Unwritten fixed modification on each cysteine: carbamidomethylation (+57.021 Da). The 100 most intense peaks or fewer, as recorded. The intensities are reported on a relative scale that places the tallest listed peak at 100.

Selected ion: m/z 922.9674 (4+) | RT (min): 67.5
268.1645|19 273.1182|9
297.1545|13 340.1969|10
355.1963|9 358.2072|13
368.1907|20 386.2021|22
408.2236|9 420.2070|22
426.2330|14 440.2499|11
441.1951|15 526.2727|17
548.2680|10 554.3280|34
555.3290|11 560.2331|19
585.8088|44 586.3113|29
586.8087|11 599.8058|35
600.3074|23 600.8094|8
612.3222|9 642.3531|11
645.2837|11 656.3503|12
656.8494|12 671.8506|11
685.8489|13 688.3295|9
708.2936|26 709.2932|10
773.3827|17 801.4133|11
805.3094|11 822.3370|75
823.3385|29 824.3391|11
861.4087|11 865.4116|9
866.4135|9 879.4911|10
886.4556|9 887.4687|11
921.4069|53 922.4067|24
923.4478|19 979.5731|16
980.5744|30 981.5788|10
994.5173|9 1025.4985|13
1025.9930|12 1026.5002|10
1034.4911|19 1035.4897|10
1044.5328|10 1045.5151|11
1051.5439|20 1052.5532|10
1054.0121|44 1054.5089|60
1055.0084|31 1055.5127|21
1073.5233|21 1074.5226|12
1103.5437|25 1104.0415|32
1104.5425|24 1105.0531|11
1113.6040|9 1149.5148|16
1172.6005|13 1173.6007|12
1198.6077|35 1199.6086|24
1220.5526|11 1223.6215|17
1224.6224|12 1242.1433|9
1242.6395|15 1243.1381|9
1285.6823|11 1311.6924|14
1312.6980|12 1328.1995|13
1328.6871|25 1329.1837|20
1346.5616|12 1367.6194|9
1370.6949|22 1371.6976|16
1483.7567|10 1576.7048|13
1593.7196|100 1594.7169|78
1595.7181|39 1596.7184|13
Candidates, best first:
1. TAPGLSAKPDIDGFLVGGASLKPEFADIVNCQGDTK (very high)
Modified residues: only the fixed ones
Calculated mass: 3687.8454 Da
Bond coverage: 16 of 35
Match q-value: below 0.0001
Species: Phaeodactylum tricornutum
Order taken from the database: T1-L5, S6-G13, G18-L21, P23-E24, I28-V29, G33-K36
Ions assigned: 268.1645 = internal PGL | 273.1182 = internal GGAS | 355.1963 = b8-NH3^2 | 420.2070 = y4 | 426.2330 = internal PGLSA | 440.2499 = b5 | 441.1951 = internal PDID | 548.2680 = y5 | 554.3280 = internal PGLSAK | 555.3290 = internal PGLSAK M+1 | 560.2331 = internal PEFAD | 612.3222 = b13^2 | 645.2837 = internal PDIDGF | 685.8489 = b14^2 | 708.2936 = y6 | 709.2932 = y6 M+1 | 805.3094 = y7-NH3 | 822.3370 = y7 | 823.3385 = y7 M+1 | 824.3391 = y7 M+2 | 861.4087 = y15^2 | 994.5173 = b30^3 | 1025.4985 = y19^2 | 1025.9930 = y19^2 M+1 | 1026.5002 = y19^2 M+2 | 1034.4911 = y9 | 1035.4897 = y9 M+1 | 1054.0121 = y20^2 | 1054.5089 = y20^2 M+1 | 1055.0084 = y20^2 M+2 | 1055.5127 = y20^2 M+3 | 1103.5437 = y21^2 | 1104.0415 = y21^2 M+1 | 1104.5425 = y21^2 M+2 | 1105.0531 = y21^2 M+3 | 1149.5148 = y10 | 1220.5526 = y11 | 1223.6215 = b13 | 1224.6224 = b13 M+1 | 1328.1995 = b27^2 | 1367.6194 = y12 | 1370.6949 = b14 | 1371.6976 = b14 M+1 | 1483.7567 = b15 | 1576.7048 = y14-NH3 | 1593.7196 = y14 | 1594.7169 = y14 M+1 | 1595.7181 = y14 M+2 | 1596.7184 = y14 M+3

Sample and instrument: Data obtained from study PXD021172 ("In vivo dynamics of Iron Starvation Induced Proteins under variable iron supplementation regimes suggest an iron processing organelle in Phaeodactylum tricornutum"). The sample is from Phaeodactylum tricornutum. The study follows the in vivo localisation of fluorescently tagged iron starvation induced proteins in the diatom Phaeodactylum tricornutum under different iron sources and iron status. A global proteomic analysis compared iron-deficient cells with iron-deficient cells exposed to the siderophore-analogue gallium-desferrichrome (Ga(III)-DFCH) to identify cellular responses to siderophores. The sample: material: cells. enzyme=trypsin. The mass spectrometer used for acquisition was Q Exactive Plus.